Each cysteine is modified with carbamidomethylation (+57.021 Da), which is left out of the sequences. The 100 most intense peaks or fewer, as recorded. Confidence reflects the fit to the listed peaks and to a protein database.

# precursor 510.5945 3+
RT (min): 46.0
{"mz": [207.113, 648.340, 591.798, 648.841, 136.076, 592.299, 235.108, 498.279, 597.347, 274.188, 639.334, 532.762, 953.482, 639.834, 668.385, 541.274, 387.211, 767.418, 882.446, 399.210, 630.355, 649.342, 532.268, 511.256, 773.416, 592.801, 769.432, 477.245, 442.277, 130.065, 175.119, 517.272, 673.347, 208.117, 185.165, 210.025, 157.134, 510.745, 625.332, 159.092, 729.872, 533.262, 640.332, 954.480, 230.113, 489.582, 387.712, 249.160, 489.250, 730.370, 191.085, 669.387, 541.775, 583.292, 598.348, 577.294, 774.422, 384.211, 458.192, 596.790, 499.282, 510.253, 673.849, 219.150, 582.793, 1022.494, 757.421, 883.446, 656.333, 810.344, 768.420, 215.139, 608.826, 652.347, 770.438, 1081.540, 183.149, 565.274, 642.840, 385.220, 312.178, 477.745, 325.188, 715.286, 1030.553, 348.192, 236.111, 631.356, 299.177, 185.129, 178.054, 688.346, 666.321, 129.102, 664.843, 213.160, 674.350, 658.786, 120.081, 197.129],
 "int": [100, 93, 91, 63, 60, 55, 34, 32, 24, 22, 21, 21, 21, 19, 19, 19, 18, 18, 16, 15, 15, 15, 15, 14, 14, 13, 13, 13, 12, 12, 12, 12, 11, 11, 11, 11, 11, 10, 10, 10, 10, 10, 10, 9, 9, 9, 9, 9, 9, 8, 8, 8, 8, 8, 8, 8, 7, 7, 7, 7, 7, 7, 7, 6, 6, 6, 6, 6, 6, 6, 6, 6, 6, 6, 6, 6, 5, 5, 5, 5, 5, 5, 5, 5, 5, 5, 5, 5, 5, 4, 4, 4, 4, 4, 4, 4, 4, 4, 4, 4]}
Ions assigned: y(1) (175.119), y(2) (274.188), y(4) (517.272), y(5) (630.355), y(6) (767.418), y(6)^2+ (384.211), y(7) (882.446), y(8) (953.482), y(8)^2+ (477.245), y(9) (1081.540), y(9)^2+ (541.274), y(10)^2+ (591.798), y(12)^2+ (729.872), b(2) (235.108), b(3) (348.192), b(5) (577.294), b(6) (648.340), y(3)-18 (385.220), y(9)-18^2+ (532.268), y(9)-17^2+ (532.762), y(10)-18^2+ (582.793), y(11)-18^2+ (639.334), a(2) (207.113), internal LT-18 (197.129), internal LT (215.139), internal TQ (230.113), imm. Y (136.076), a(2) 13C (208.117), b(2) 13C (236.111), y(8)^2+ 13C (477.745), y(9)-17^2+ 13C (533.262), y(9)^2+ 13C (541.775), y(10)-18^2+ 13C (583.292), y(10)^2+ 13C (592.299), y(10)^2+ 13C2 (592.801), y(5) 13C (631.356), y(11)-18^2+ 13C (639.834), y(11)-18^2+ 13C2 (640.332), b(6) 13C (649.342), y(12)^2+ 13C (730.370), y(6) 13C (768.420), y(7) 13C (883.446), y(8) 13C (954.480)
Peptide: AYLTQADHLNEVR (high, 99%)
Mods: none
Molecular formula: C66H104N20O22
Monoisotopic mass: 1528.7634 Da
Precursor error: -1.1 ppm
Intensity explained: 61%
Backbone bonds with an ion: 11 of 12
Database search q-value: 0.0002
From protein: histidine kinase (cbdbA148, A0A916KLM3)
Protein positions: 760-772
Species: Dehalococcoides mccartyi
Neutral mass: 1528.762 Da
Order not fixed by the main ion series: N10-E11

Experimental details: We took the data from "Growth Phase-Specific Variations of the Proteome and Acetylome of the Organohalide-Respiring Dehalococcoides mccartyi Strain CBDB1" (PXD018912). The sample derives from Dehalococcoides mccartyi CBDB1. Conditions of this sample: strain: CBDB1; material: cells; medium: carbonate-buffered synthetic medium with acetate, hydrogen and 1,2,3-trichlorobenzene. Peptides were generated by digestion with trypsin.